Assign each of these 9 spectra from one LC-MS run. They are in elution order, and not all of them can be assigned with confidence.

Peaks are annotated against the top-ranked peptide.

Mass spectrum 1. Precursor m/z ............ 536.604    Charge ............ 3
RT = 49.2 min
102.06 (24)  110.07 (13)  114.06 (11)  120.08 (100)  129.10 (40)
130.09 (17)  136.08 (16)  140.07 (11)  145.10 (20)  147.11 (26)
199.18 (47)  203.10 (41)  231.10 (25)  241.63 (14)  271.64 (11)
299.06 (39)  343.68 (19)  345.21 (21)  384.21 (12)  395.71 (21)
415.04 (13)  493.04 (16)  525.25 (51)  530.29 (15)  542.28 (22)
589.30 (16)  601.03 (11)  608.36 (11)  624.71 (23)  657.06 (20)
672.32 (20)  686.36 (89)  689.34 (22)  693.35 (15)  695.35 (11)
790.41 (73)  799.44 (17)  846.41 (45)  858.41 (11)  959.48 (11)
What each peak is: [(147.11, "y_1+ +K"), (345.21, "y_3+ +PT"), (530.29, "y_5+ +AN"), (693.35, "y_6+ +Y"), (790.41, "y_7+ +P"), (395.71, "y_7++"), (542.28, "b_5+"), (271.64, "b_5++"), (689.34, "b_6+ +F"), (129.10, "y_1-H2O+"), (130.09, "y_1-NH3+"), (525.25, "b_5-NH3+"), (672.32, "b_6-NH3+"), (102.06, "imm(E)"), (120.08, "imm(F)"), (136.08, "imm(Y)")]
Candidates:
1. RGGNR[+0.9840]FEPYANPTK	80%
2. RGGN[+0.9840]RFEPYANPTK	5%
3. something unlisted	15%
The fragments leave the site open.

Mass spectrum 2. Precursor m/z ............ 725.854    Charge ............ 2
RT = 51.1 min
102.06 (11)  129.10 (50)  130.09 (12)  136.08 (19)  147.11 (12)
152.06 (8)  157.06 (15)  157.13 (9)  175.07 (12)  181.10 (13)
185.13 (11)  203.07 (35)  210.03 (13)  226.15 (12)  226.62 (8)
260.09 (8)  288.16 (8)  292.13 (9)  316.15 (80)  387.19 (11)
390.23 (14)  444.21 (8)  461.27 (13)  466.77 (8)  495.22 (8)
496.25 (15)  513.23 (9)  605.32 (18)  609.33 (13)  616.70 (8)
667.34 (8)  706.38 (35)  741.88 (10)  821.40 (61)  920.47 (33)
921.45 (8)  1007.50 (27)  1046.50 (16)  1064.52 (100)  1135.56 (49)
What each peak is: [(147.11, "y_1+ +K"), (390.23, "y_4+ +GSV"), (461.27, "y_5+ +A"), (605.32, "y_7+ +GS"), (706.38, "y_8+ +T"), (821.40, "y_9+ +D"), (920.47, "y_10+ +V"), (1007.50, "y_11+ +S"), (1064.52, "y_12+ +G"), (1135.56, "y_13+ +A"), (203.07, "b_2+ +SD"), (316.15, "b_3+ +L"), (387.19, "b_4+ +A"), (444.21, "b_5+ +G"), (129.10, "y_1-H2O+"), (130.09, "y_1-NH3+"), (1046.50, "y_12-H2O+"), (513.23, "b_6-H2O+"), (175.07, "a_2+"), (288.16, "a_3+"), (157.13, "int LA-CO"), (185.13, "int LA")]
Candidates:
1. SDLAGSVDTGSAGSVK	99%
Mods: none | Elemental formula: C58H99N17O26 | Calculated monoisotopic mass: 1449.6947 Da | Bonds covered: 11 of 15 | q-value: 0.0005

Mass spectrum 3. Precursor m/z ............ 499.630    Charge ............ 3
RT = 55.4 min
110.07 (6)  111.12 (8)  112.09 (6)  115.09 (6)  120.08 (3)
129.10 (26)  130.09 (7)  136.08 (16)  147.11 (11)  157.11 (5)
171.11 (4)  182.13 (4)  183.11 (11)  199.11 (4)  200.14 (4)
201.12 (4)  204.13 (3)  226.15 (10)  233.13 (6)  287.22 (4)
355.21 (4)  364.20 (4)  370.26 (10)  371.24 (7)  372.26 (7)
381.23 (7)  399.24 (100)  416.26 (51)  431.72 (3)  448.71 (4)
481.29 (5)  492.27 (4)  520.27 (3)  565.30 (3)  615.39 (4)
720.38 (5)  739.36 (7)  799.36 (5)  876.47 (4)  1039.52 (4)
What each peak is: [(147.11, "y_1+ +K"), (355.21, "y_3+ +AH"), (492.27, "y_4+ +H"), (129.10, "y_1-H2O+"), (130.09, "y_1-NH3+"), (110.07, "imm(H)"), (112.09, "imm(R-NH3)")]
Candidates:
1. EILRGLAHLHAHK picked at isotope +2	75%
2. something unlisted	25%

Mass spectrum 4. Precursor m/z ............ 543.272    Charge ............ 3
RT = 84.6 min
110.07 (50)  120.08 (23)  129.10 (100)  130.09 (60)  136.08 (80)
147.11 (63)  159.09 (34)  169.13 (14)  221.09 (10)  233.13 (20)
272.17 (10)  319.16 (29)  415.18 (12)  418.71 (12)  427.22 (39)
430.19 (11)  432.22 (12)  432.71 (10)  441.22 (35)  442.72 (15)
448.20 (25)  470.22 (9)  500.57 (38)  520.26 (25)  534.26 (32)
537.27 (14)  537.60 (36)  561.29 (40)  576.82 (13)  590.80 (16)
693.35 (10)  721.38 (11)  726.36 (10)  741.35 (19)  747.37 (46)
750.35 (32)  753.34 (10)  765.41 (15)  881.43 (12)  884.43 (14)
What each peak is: [(147.11, "y_1+ +K"), (319.16, "y_3+ +GD"), (448.20, "y_4+ +E"), (561.29, "y_5+ +I"), (747.37, "y_6+ +W"), (884.43, "y_7+ +H"), (442.72, "y_7++"), (750.35, "y_12++"), (500.57, "y_12+++"), (881.43, "b_7+"), (441.22, "b_7++"), (534.26, "b_8++ +W"), (590.80, "b_9++ +I"), (741.35, "b_12++ +EGD"), (129.10, "y_1-H2O+"), (130.09, "y_1-NH3+"), (432.22, "b_7-H2O++"), (432.71, "b_7-NH3++"), (537.27, "parent-H2O+++"), (537.60, "parent-NH3+++"), (110.07, "imm(H)"), (159.09, "imm(W)")]
Candidates:
1. KN[+0.9840]RGWTHWIEGDK	90%
Mods: deamidation on N2 | Elemental formula: C73H106N22O21 | Calculated monoisotopic mass: 1626.7903 Da | Bonds covered: 7 of 12 | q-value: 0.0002

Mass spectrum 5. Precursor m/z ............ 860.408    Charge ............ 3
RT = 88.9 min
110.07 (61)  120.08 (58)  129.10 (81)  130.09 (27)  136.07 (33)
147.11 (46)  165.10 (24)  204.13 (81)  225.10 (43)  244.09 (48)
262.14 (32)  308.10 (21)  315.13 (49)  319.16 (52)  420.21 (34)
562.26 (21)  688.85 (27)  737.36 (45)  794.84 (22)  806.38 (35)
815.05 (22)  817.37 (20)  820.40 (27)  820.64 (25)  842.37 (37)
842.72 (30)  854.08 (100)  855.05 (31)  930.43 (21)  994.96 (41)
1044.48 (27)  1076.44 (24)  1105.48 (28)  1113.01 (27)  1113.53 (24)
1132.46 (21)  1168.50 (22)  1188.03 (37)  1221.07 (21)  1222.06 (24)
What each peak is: [(147.11, "y_1+ +K"), (204.13, "y_2+ +G"), (319.16, "y_3+ +N[+0.9840]"), (420.21, "y_4+ +T"), (1105.48, "y_11+"), (1221.07, "y_22++"), (225.10, "b_2+ +HS"), (737.36, "b_12++"), (930.43, "b_16++"), (994.96, "b_17++ +E"), (1044.48, "b_18++ +V"), (1188.03, "b_21++ +ATN[+0.9840]"), (129.10, "y_1-H2O+"), (130.09, "y_1-NH3+"), (854.08, "parent-H2O+++"), (110.07, "imm(H)")]
Candidates:
1. HSEHVWVEVVRDGEAEEVATN[+0.9840]GK picked at isotope +1	70%
2. something unlisted	30%

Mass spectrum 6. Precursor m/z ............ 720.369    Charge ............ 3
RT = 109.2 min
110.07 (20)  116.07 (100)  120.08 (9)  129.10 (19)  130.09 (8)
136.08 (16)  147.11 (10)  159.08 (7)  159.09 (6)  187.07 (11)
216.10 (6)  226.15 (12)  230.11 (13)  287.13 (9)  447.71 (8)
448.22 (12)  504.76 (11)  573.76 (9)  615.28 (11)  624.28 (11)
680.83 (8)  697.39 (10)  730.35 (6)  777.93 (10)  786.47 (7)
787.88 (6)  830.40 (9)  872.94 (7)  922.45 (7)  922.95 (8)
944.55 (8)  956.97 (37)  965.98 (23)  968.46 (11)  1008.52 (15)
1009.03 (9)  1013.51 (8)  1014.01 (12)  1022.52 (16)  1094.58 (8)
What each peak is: [(116.07, "y_1+ +P"), (1094.58, "y_10+"), (187.07, "b_2+ +AN[+0.9840]"), (968.46, "b_10+"), (830.40, "b_16++"), (922.45, "b_18++ +IA"), (965.98, "b_19++ +S"), (1022.52, "b_20++ +L"), (777.93, "y_15-H2O++"), (447.71, "b_9-NH3++"), (956.97, "b_19-H2O++"), (1013.51, "b_20-H2O++"), (1014.01, "b_20-NH3++"), (159.08, "a_2+"), (226.15, "int PK"), (922.95, "b_18++ isotope")]
Candidates:
1. AN[+0.9840]ESSPKPVGPPPERDIASLP	80%
2. something unlisted	20%

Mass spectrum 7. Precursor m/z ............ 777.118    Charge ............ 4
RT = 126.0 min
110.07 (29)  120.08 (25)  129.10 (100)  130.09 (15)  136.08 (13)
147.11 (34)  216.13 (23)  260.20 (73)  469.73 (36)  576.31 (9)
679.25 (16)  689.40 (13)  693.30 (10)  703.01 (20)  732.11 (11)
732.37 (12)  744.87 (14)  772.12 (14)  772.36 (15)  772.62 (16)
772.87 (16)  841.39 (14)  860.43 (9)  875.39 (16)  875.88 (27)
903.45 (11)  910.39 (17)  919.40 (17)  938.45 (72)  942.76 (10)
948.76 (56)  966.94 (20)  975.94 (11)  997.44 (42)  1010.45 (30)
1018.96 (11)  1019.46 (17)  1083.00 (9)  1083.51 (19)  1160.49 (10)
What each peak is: [(147.11, "y_1+ +K"), (260.20, "y_2+ +L"), (841.39, "y_7+"), (938.45, "y_8+ +P"), (469.73, "y_8++"), (903.45, "y_16++"), (997.44, "b_9+"), (1160.49, "b_10+ +Y"), (875.39, "b_15++"), (1018.96, "b_18++ +SLS"), (1083.00, "b_19++ +K"), (129.10, "y_1-H2O+"), (130.09, "y_1-NH3+"), (910.39, "b_16-NH3++"), (1010.45, "b_18-NH3++"), (216.13, "int SK"), (679.25, "int PSEYSD"), (110.07, "imm(H)"), (120.08, "imm(F)"), (136.08, "imm(Y)"), (875.88, "b_15++ isotope"), (1019.46, "b_18++ isotope"), (1083.51, "b_19++ isotope")]
Candidates:
1. SDFARFSADYHSHLDSLSKPSEYSDLK picked at isotope +3	90%
Mods: none | Elemental formula: C137H200N36O47 | Calculated monoisotopic mass: 3101.4367 Da | Bonds covered: 9 of 26 | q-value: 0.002

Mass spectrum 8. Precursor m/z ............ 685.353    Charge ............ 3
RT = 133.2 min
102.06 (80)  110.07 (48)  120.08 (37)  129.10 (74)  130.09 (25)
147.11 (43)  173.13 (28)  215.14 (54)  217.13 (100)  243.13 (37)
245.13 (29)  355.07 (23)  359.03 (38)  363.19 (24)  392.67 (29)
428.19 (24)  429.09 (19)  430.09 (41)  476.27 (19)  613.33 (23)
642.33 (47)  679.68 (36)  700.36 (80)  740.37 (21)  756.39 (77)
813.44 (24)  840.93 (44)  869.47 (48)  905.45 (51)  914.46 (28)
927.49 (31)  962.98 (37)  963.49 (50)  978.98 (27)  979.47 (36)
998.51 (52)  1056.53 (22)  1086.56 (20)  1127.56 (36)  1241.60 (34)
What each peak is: [(147.11, "y_1+ +K"), (363.19, "y_3+ +SE"), (476.27, "y_4+ +L"), (613.33, "y_5+ +H"), (700.36, "y_6+ +S"), (813.44, "y_7+ +I"), (927.49, "y_8+ +N"), (1056.53, "y_9+ +E"), (243.13, "b_2+ +LE"), (756.39, "b_6+"), (869.47, "b_7+ +L"), (998.51, "b_8+ +E"), (1127.56, "b_9+ +E"), (1241.60, "b_10+ +N"), (129.10, "y_1-H2O+"), (130.09, "y_1-NH3+"), (215.14, "a_2+"), (679.68, "parent-NH3+++"), (102.06, "imm(E)"), (110.07, "imm(H)")]
Candidates:
1. LERVEELEENISHLSEK	99%
Mods: none | Elemental formula: C87H144N24O33 | Calculated monoisotopic mass: 2053.0328 Da | Bonds covered: 11 of 16 | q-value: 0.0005

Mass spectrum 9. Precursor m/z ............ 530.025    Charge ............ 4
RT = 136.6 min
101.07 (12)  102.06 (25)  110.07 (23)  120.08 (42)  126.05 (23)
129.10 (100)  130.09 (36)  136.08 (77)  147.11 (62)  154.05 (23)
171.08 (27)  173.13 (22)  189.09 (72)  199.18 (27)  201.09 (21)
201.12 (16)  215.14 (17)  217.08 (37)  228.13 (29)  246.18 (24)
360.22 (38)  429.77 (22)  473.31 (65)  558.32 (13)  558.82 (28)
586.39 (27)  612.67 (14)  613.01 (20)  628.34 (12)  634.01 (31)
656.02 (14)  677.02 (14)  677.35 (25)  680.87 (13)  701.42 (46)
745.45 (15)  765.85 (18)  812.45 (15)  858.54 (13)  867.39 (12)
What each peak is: [(147.11, "y_1+ +K"), (246.18, "y_2+ +V"), (360.22, "y_3+ +N"), (473.31, "y_4+ +L"), (586.39, "y_5+ +L"), (701.42, "y_6+ +D"), (634.01, "y_15+++"), (677.02, "y_16+++ +E"), (217.08, "b_2+ +SE"), (867.39, "b_7+"), (765.85, "b_12++"), (129.10, "y_1-H2O+"), (130.09, "y_1-NH3+"), (812.45, "y_7-NH3+"), (189.09, "a_2+"), (228.13, "int LN"), (101.07, "imm(Q)"), (102.06, "imm(E)"), (136.08, "imm(Y)"), (677.35, "y_16+++ isotope")]
Candidates:
1. SEM[+15.9949]ARYLKEYQDLLNVK picked at isotope +1	99%
Mods: oxidation on M3 | Elemental formula: C93H150N24O30S | Calculated monoisotopic mass: 2115.0670 Da | Bonds covered: 9 of 16 | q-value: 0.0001

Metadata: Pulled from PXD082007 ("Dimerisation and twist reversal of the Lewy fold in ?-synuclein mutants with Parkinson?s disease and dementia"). Organism(s): Homo sapiens. Sample details: material: brain; extract: sarkosyl-insoluble fraction; clinical group: Parkinson's disease; method: label-free LC-MS/MS, Q Exactive Plus. The digesting enzyme was trypsin. MS/MS fragmentation: HCD.